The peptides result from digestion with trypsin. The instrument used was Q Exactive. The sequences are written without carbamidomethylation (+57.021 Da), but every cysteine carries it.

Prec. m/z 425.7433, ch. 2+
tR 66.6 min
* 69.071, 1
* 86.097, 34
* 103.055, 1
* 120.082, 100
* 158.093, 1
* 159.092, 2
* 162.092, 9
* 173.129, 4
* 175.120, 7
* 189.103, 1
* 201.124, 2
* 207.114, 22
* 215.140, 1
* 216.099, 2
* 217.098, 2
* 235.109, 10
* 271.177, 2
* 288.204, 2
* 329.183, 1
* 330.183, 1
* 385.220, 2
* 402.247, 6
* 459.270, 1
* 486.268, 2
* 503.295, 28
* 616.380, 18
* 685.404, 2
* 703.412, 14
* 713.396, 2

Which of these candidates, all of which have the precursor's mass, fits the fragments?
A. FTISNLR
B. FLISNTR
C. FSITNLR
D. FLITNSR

Candidate C. Matching b and y ions: 4 for A, 2 for B, 7 for C and 2 for D.

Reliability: 99%
Interpreted peaks:
175.120	y1
288.204	y2
402.247	y3
503.295	y4
616.380	y5
703.412	y6
235.109	b2
158.093	y1-17
271.177	y2-17
385.220	y3-17
486.268	y4-17
685.404	y6-18
217.098	b2-18
330.183	b3-18
207.114	a2
173.129	internal SI-28
201.124	internal SI
215.140	internal IT
216.099	internal TN
329.183	internal ITN
86.097	immonium L/I
120.082	immonium F